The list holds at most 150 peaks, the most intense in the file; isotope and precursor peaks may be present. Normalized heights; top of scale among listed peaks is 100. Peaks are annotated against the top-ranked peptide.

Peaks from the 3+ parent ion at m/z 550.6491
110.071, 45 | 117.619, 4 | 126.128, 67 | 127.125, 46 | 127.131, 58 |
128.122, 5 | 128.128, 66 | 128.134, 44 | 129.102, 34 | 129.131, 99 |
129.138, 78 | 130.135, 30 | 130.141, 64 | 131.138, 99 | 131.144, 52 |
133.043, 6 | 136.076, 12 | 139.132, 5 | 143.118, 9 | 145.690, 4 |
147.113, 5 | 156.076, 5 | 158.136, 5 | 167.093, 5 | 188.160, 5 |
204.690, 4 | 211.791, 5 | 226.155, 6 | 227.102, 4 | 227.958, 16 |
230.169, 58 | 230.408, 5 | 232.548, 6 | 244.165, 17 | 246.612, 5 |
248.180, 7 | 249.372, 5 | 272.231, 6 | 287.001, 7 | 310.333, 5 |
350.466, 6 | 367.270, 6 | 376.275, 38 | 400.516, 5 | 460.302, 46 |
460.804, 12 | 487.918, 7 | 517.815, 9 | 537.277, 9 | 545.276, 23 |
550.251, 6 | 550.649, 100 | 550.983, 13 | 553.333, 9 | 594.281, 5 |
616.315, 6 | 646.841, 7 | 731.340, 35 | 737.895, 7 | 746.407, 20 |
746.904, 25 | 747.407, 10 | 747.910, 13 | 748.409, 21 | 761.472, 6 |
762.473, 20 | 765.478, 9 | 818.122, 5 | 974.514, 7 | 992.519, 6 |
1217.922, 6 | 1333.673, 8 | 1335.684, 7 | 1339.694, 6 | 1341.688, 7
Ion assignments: 126.13 (tag reporter); 127.13 (tag reporter); 127.13 (tag reporter); 128.12 (tag reporter); 128.13 (tag reporter); 128.13 (tag reporter); 129.13 (tag reporter); 129.14 (tag reporter); 130.14 (tag reporter); 130.14 (tag reporter); 131.14 (tag reporter); 131.14 (tag reporter); 230.17 (intact tag); 367.27 (y2^2); 376.28 (y1); 460.30 (y4^2); 460.80 (y4^2 isotope); 517.82 (y5^2); 545.28 (b3); 550.65 (p^3); 550.98 (p^3 isotope); 553.33 (y6^2); 616.32 (b4); 731.34 (b5)
Suggested sequence: [TMT6plex]-AEDADGEK[TMT6plex]K[TMT6plex] (99%)
Calculated monoisotopic mass: 1648.9241 Da
Intensity explained: 69%
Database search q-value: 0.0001
Source protein: Failed axon connections (fax, Q95RI5)
Precursor neutral mass: 1648.925 Da
Order not fixed by the main ion series: A1-D3, G6-E7

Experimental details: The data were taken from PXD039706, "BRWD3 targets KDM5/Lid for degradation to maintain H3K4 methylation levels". Source organism: Drosophila melanogaster. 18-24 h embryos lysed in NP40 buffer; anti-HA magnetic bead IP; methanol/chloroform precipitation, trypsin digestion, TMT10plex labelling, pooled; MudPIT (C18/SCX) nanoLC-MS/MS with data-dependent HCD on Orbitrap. Proteins were cut into peptides with trypsin. Instrument: Orbitrap Fusion; fragmentation: HCD.